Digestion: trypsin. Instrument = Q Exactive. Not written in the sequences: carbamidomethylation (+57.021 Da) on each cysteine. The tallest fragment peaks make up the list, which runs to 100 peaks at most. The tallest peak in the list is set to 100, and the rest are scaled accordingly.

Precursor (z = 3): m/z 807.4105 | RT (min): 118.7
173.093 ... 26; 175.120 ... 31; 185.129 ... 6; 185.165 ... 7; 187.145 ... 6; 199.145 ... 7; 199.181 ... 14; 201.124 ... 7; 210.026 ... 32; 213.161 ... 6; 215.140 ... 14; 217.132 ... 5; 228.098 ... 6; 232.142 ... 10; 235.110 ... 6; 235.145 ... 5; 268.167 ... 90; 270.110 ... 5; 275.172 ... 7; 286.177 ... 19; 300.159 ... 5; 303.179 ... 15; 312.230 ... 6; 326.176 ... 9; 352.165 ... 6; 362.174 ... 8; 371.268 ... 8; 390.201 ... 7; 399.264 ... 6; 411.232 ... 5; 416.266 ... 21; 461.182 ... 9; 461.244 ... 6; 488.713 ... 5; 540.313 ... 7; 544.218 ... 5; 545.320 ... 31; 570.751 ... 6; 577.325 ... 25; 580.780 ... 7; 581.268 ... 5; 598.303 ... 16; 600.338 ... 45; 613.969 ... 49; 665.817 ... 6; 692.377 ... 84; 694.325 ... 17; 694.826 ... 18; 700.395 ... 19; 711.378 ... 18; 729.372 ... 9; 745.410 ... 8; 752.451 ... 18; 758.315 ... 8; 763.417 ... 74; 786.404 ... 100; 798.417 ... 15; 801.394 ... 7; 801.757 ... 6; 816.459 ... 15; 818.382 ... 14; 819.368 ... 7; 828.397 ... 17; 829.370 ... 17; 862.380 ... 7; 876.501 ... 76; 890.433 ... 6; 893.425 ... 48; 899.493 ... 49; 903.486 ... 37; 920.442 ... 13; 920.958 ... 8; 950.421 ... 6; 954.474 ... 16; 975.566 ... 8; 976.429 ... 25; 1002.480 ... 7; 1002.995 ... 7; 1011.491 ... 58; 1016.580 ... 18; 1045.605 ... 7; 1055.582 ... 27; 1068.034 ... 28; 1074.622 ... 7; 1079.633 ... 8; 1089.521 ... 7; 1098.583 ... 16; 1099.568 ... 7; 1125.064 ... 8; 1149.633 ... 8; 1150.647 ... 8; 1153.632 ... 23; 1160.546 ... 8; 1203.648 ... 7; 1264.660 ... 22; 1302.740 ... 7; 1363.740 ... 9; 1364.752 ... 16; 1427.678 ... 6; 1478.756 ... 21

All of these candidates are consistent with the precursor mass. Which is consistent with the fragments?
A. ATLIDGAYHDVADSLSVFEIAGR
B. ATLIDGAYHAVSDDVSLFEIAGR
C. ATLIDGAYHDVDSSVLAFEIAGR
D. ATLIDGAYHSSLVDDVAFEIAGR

Candidate C: ATLIDGAYHDVDSSVLAFEIAGR. Matches among the b and y ions: 14 for A, 12 for B, 18 for C and 13 for D.

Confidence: 99%
Interpreted peaks:
  175.120 y1
  232.142 y2
  303.179 y3
  416.266 y4
  692.377 y6
  763.417 y7
  876.501 y8
  975.566 y9
  1149.633 y11
  1264.660 y12
  1363.740 y13
  1478.756 y14
  1011.491 y19 2+
  1068.034 y20 2+
  173.093 b2
  286.177 b3
  399.264 b4
  1002.995 b19 2+
  745.410 y7-H2O
  1002.480 y19-H2O 2+
  268.167 b3-H2O
  371.268 a4
  352.165 internal-HDV
  461.244 internal-LAFE